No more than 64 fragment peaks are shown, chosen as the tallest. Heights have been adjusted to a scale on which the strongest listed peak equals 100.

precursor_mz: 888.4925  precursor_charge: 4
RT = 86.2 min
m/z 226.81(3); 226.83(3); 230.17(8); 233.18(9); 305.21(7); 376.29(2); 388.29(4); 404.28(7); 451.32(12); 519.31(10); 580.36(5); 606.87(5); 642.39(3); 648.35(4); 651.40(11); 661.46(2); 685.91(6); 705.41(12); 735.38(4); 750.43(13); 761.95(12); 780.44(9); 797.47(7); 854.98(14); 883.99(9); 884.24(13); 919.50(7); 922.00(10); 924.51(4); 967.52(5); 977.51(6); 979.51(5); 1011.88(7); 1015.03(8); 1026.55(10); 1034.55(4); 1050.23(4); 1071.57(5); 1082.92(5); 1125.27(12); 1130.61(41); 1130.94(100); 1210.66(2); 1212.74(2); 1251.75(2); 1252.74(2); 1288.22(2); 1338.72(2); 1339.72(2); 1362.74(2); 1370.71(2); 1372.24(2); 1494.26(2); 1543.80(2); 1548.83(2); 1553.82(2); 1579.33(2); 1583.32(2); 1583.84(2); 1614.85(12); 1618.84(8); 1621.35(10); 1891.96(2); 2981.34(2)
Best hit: (tmtpro)-VDESLEK(tmtpro)LADEVDESAK(tmtpro)EAEK(tmtpro)
Probability correct: 99%
Lower-ranked matches: n/a
Modified residues: a TMTpro tag on the N-terminus, a TMTpro tag on K7, a TMTpro tag on K17 and a TMTpro tag on K21 | Molecular formula: C129[13C]28H260N28[15N]8O54 | Mass error: +0.0 ppm | Intensity explained: 46% | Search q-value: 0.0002 | Stretches of unproven order: L5-E6, V12-D13
Ion assignments: whole tag 305.21 | a1 376.29 | b1 404.28 | y1 451.32 | b2 519.31 | y2 580.36 | y5(2+) 606.87 | y6(2+) 642.39 | b3 648.35 | y3 651.40 | y7(2+) 685.91 | b7(2+) 705.41 | b4 735.38 | y8(2+) 750.43 | b8(2+) 761.95 | y4 780.44 | b9(2+) 797.47 | b10(2+) 854.98 | precursor-18(4+) 883.99 | precursor-17(4+) 884.24 | b11(2+) 919.50 | y11(2+) 922.00 | b17(3+) 924.51 | b18(3+) 967.52 | b6 977.51 | y12(2+) 979.51 | y13(2+) 1015.03 | b13(2+) 1026.55 | y14(2+) 1071.57 | y5 1212.74

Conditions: Proteins were proteolysed with trypsin. Acquisition was done on Orbitrap Fusion Lumos.